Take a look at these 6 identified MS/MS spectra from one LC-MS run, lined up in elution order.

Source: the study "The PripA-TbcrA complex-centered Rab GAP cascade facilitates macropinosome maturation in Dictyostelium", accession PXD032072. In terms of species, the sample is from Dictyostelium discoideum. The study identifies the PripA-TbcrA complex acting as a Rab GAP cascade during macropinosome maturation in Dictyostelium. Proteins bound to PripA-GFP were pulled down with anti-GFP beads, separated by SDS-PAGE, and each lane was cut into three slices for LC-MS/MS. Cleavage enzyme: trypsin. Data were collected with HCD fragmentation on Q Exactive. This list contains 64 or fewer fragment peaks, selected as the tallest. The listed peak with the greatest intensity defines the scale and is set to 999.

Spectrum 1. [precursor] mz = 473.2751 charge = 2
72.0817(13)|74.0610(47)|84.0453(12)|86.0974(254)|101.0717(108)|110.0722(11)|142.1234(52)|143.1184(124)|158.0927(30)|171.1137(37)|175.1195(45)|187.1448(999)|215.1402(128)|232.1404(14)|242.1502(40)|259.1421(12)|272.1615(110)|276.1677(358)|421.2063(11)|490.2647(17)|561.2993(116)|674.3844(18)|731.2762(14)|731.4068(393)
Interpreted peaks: 175.1195: y1; 276.1677: y2; 490.2647: y4; 561.2993: y5; 674.3844: y6; 731.4068: y7; 215.1402: b2; 272.1615: b3; 158.0927: y1-NH3; 259.1421: y2-NH3; 74.0610: a1; 187.1448: a2; 143.1184: internal IG-CO; 171.1137: internal IG; 242.1502: internal GIA; 72.0817: imm(V); 86.0974: imm(L/I)
ID: TIGIAVDTR
Match probability: 0.99
Mods: none | Chemical formula: C40H72N12O14 | Protein: Large ribosomal subunit protein eL13 (rpl13, Q54E20) | Taxon: Dictyostelium discoideum | Neutral mass: 944.536 Da

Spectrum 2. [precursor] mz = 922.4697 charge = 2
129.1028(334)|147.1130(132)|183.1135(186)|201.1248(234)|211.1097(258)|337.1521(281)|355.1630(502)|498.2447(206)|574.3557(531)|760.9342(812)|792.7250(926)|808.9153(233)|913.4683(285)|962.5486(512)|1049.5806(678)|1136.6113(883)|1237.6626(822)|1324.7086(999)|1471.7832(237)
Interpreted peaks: 147.1130: y1; 574.3557: y5; 962.5486: y9; 1049.5806: y10; 1136.6113: y11; 1237.6626: y12; 1324.7086: y13; 1471.7832: y14; 129.1028: y1-H2O; 211.1097: b2-H2O; 355.1630: b4-H2O; 201.1248: a2; 913.4683: p-H2O++
ID: EVGSFSTSSSTTVGELKK
Match probability: 0.90
Mods: none | Chemical formula: C78H130N20O31 | Protein: Very-long-chain enoyl-CoA reductase (gpsn2, Q55C17) | Taxon: Dictyostelium discoideum | Neutral mass: 1842.925 Da

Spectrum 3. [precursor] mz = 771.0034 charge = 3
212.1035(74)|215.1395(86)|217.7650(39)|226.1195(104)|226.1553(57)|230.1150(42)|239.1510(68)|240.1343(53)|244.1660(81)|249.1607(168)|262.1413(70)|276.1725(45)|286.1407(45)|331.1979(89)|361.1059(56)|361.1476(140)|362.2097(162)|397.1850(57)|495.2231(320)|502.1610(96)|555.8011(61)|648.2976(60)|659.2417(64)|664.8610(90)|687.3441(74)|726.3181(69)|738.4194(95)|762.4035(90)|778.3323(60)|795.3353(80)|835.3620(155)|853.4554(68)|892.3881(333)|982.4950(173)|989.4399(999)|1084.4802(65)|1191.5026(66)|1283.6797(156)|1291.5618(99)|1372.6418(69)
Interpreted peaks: 244.1660: y2; 331.1979: y3; 778.3323: y7; 835.3620: y8; 989.4399: y10; 495.2231: y10++; 648.2976: b6; 795.3353: b7; 892.3881: b8; 1191.5026: b12; 226.1553: y2-H2O; 249.1607: a2; 212.1035: internal PGG; 226.1195: internal PQ; 397.1850: internal PQGGG
ID: LYQEGGM(ox)PQGGGMPGGMSNDSPK
Match probability: 0.90
Mods: oxidation on M7 | Chemical formula: C94H147N27O35S3 | Protein: Heat shock cognate 70 kDa protein 1 (hspB, P36415) | Taxon: Dictyostelium discoideum | Neutral mass: 2309.988 Da

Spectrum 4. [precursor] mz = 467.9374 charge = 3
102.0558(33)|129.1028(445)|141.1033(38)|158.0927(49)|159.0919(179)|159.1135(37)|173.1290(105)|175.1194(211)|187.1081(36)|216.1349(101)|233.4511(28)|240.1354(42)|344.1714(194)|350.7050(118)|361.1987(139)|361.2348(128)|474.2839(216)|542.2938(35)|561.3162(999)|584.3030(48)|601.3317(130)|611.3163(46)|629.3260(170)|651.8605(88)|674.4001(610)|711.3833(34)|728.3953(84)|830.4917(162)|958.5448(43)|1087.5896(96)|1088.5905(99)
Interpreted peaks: 175.1194: y1; 361.1987: y2; 474.2839: y3; 561.3162: y4; 674.4001: y5; 830.4917: y7; 958.5448: y8; 1087.5896: y9; 651.8605: y11++; 187.1081: b2; 629.3260: b6; 728.3953: b7; 158.0927: y1-NH3; 344.1714: y2-NH3; 611.3163: b6-H2O; 159.1135: a2; 601.3317: a6; 216.1349: internal SK; 102.0558: imm(E); 159.0919: imm(W); 1088.5905: y9 M+1
ID: VSKEQGVISLWR
Match probability: 0.99
Mods: none | Chemical formula: C63H104N18O18 | Protein: Mitochondrial substrate carrier family protein ancA (ancA, O97470) | Taxon: Dictyostelium discoideum | Neutral mass: 1400.790 Da

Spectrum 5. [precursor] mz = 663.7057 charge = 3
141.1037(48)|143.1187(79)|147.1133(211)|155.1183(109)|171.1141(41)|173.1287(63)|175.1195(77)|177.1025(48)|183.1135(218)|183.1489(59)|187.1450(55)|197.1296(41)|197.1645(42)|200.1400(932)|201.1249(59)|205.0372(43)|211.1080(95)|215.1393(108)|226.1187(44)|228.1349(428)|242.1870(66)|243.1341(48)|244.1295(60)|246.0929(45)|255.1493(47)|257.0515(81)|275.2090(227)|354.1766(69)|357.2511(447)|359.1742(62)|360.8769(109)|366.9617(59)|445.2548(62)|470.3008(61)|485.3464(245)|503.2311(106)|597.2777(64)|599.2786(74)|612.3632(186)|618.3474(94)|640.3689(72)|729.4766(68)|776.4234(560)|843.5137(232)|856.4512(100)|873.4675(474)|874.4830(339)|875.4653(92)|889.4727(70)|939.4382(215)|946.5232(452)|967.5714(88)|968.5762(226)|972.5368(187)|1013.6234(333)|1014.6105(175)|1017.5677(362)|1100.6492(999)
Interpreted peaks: 147.1133: y1; 275.2090: y2; 618.3474: y5; 776.4234: y7; 445.2548: y8++; 946.5232: y9; 1017.5677: y10; 242.1870: b2; 470.3008: b4; 873.4675: b8; 972.5368: b9; 640.3689: b6-H2O; 856.4512: b8-NH3; 228.1349: internal VAG
ID: KLDITSTNVAGIGTDLDKK
Match probability: 0.99
Mods: none | Chemical formula: C85H149N23O31 | Protein: Severin (sevA, P10733) | Taxon: Dictyostelium discoideum | Neutral mass: 1988.095 Da

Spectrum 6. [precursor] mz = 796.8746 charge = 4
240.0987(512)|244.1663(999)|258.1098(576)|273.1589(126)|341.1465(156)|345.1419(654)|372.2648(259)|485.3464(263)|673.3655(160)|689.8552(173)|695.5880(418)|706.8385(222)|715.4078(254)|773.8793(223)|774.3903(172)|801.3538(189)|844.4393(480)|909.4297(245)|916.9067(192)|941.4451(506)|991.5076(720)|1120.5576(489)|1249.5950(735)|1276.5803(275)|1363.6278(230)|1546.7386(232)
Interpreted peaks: 244.1663: y2; 372.2648: y3; 485.3464: y4; 715.4078: y6; 844.4393: y7; 991.5076: y8; 1120.5576: y9; 1249.5950: y10; 1546.7386: y13; 773.8793: y13++; 941.4451: y25+++; 258.1098: b3-H2O; 345.1419: b4-H2O
ID: SSTSPSSSTLDSKEDEPSIEEFEDDIKPK
Match probability: 0.90
Mods: none | Chemical formula: C133H210N32O58 | Protein: Small heat shock protein hspG8 (hspG8, Q550E9) | Taxon: Dictyostelium discoideum | Neutral mass: 3183.469 Da